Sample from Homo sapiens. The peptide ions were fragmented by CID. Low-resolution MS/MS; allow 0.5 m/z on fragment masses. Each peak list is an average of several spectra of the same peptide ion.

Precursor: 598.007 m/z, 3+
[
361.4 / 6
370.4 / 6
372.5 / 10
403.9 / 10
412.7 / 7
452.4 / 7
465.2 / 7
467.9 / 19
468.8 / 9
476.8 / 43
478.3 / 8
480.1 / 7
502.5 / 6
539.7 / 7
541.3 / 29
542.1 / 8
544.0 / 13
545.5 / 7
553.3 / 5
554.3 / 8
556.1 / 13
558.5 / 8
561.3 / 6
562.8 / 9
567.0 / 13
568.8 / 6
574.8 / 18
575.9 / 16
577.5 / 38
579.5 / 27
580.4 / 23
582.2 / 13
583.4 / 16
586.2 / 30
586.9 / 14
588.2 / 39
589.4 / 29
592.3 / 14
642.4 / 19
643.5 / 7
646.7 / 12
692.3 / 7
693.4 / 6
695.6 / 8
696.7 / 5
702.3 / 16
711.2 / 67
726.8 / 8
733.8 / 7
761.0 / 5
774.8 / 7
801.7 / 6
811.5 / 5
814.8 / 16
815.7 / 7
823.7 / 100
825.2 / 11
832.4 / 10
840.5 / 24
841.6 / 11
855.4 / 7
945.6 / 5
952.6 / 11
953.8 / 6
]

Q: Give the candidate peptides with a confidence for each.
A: SRTPSLPTPPTREPKK
How sure: 99%
Other contenders: none found

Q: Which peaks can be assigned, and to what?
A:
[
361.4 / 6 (n/a)
370.4 / 6 (n/a)
372.5 / 10 (y(3))
403.9 / 10 (n/a)
412.7 / 7 (n/a)
452.4 / 7 (n/a)
465.2 / 7 (n/a)
467.9 / 19 (n/a)
468.8 / 9 (n/a)
476.8 / 43 (y(8)++)
478.3 / 8 (n/a)
480.1 / 7 (n/a)
502.5 / 6 (n/a)
539.7 / 7 (n/a)
541.3 / 29 (n/a)
542.1 / 8 (n/a)
544.0 / 13 (n/a)
545.5 / 7 (n/a)
553.3 / 5 (n/a)
554.3 / 8 (n/a)
556.1 / 13 (n/a)
558.5 / 8 (n/a)
561.3 / 6 (n/a)
562.8 / 9 (n/a)
567.0 / 13 (n/a)
568.8 / 6 (n/a)
574.8 / 18 (n/a)
575.9 / 16 (n/a)
577.5 / 38 (n/a)
579.5 / 27 (n/a)
580.4 / 23 (n/a)
582.2 / 13 (n/a)
583.4 / 16 (n/a)
586.2 / 30 (n/a)
586.9 / 14 (n/a)
588.2 / 39 (n/a)
589.4 / 29 (n/a)
592.3 / 14 (precursor-H2O+++)
642.4 / 19 (b(6))
643.5 / 7 (b(6) M+1)
646.7 / 12 (b(12)++)
692.3 / 7 (n/a)
693.4 / 6 (n/a)
695.6 / 8 (n/a)
696.7 / 5 (n/a)
702.3 / 16 (n/a)
711.2 / 67 (b(13)++)
726.8 / 8 (n/a)
733.8 / 7 (n/a)
761.0 / 5 (n/a)
774.8 / 7 (n/a)
801.7 / 6 (n/a)
811.5 / 5 (n/a)
814.8 / 16 (n/a)
815.7 / 7 (n/a)
823.7 / 100 (b(15)++)
825.2 / 11 (n/a)
832.4 / 10 (n/a)
840.5 / 24 (b(8))
841.6 / 11 (b(8) M+1)
855.4 / 7 (y(7))
945.6 / 5 (n/a)
952.6 / 11 (y(8))
953.8 / 6 (n/a)
]

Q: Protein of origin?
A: Microtubule-associated protein tau (MAPT, P10636), residues 527 to 542.

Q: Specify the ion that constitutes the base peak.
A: The ion b(15)++ accounts for m/z 823.7: the first 15 residues (SRTPSLPTPPTREPK), charge 2+.

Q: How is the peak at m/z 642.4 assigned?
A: That's b(6) at m/z 642.4, in other words the first 6 residues (SRTPSL), charge 1+.

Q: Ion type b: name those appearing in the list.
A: b6, b8, b12, b13 and b15.